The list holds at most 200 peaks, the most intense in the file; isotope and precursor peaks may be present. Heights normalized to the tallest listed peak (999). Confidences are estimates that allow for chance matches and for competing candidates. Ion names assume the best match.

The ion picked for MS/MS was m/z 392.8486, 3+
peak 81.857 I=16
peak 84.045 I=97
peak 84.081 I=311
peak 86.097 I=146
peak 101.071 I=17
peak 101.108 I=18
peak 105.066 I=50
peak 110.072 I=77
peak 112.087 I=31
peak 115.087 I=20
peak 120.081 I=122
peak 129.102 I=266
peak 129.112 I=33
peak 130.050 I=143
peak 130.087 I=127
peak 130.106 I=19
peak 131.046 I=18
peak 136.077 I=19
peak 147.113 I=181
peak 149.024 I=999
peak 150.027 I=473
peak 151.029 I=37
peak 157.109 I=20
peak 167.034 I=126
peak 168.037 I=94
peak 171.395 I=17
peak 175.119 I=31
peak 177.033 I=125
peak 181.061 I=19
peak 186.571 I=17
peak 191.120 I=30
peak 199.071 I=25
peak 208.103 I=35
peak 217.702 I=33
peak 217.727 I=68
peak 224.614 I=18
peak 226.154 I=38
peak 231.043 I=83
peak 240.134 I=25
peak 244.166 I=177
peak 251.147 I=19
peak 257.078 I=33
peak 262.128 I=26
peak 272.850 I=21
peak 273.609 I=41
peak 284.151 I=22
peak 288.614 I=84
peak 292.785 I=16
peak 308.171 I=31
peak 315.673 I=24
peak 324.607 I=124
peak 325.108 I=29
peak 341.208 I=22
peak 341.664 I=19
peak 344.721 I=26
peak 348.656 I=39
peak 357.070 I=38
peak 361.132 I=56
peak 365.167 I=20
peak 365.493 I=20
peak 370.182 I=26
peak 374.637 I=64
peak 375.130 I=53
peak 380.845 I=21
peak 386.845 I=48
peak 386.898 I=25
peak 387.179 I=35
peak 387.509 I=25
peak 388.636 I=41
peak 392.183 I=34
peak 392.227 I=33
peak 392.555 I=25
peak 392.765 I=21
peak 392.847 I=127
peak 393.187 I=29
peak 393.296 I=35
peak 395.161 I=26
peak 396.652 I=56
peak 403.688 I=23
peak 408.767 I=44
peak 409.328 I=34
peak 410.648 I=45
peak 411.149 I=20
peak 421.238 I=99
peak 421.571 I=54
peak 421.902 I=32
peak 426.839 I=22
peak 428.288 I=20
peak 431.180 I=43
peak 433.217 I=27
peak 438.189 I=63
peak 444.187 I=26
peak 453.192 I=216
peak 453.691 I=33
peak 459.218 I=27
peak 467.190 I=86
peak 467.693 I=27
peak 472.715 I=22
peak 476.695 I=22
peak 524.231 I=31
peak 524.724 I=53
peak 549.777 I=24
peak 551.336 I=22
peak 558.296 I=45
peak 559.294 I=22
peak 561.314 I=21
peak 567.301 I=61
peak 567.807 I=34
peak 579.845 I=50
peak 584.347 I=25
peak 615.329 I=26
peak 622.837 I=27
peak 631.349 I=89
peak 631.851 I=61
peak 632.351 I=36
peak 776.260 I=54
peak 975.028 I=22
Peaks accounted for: imm. Q-NH3 at 84.045, imm. K-NH3 at 84.081, imm. L/I at 86.097, imm. Q at 101.071, imm. K at 101.108, imm. H at 110.072, y1-H2O at 129.102, y1-NH3 at 130.087, y1 at 147.113, b2-NH3 at 199.071, y2-H2O at 226.154, y2 at 244.166, b6^2+ at 324.607, b6^2+ M+1 at 325.108, b7^2+ at 375.130, precursor-H2O^3+ at 386.845, precursor-H2O^3+ M+1 at 387.179, precursor^3+ at 392.847, y8-H2O^2+ at 403.688, b8^2+ at 410.648, b8^2+ M+1 at 411.149, y4 at 428.288, b9^2+ at 467.190, b9^2+ M+1 at 467.693, y9-NH3^2+ at 472.715
Best hit: SQHAADTALPK, carrying a calcium ion in place of two protons (+37.947 Da) at an undetermined site, 0.90
Species: Mus musculus

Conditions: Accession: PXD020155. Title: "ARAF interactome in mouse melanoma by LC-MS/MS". The sample analysed here came from Mus musculus. Conditions of this sample: strain: NRAS-mutated mouse melanoma cells; material: cultured melanoma cells; medium: HAM F-12 with 10% fetal bovine serum; extract: anti-ARAF immunoprecipitation, on-bead tryptic digest. Digestion enzyme: trypsin. Instrument = Q Exactive HF-X; fragmentation = HCD.